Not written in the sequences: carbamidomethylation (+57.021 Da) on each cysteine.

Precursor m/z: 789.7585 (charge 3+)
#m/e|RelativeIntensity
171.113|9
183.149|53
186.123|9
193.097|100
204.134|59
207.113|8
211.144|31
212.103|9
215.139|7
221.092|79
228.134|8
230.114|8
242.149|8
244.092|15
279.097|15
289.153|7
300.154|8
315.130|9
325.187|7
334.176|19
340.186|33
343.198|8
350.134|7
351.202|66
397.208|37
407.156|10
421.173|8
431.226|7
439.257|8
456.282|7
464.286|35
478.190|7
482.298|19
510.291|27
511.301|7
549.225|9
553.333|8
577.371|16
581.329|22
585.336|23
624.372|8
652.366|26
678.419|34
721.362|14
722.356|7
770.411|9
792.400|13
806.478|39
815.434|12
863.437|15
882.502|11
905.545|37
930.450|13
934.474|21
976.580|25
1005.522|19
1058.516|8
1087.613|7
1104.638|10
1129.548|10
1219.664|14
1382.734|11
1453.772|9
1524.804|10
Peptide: GYLPIEGIAAYDQAVQTLLFGK
Confidence: 99%
Modified residues: none; Elemental formula: C111H171N25O32; Explained intensity: 77%; Source protein: Aminotransferase (tyrB, Q1LPM2); Organism: Cupriavidus metallidurans; Measured neutral mass: 2366.254 Da; Order not fixed by the main ion series: G1-Y2, I5-I8, G21-K22
Peak annotations: y2+ at 204.134, y3+ at 351.202, y4+ at 464.286, y5+ at 577.371, y6+ at 678.419, y7+ at 806.478, y8+ at 905.545, y9+ at 976.580, y10+ at 1104.638, y11+ at 1219.664, y12+ at 1382.734, y13+ at 1453.772, y14+ at 1524.804, b2+ at 221.092, b3+ at 334.176, b4+ at 431.226, y2-H2O+ at 186.123, y10-NH3+ at 1087.613, a2+ at 193.097, internal GI at 171.113, internal LP-CO at 183.149, internal LP at 211.144, internal QT-H2O at 212.103, internal TL at 215.139, internal VQ at 228.134, internal QT at 230.114, internal GIA at 242.149, internal DQ at 244.092, internal YD at 279.097, internal IEG at 300.154, internal DQA at 315.130, internal QTL-H2O at 325.187, internal PIE at 340.186, internal QTL at 343.198, internal AYD at 350.134, internal PIEG at 397.208, internal YDQ at 407.156, internal AAYD at 421.173, internal QTLL at 456.282, internal AYDQ at 478.190, internal PIEGI at 510.291, internal PIEGIA at 581.329

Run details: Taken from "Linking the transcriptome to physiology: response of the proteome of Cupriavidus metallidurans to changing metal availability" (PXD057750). The sample originates from Cupriavidus metallidurans CH34. Sample details: medium: Tris-buffered mineral salt medium with sodium gluconate. Protein cleavage by trypsin. MS2 spectra: HCD, acquired on Orbitrap Exploris 480.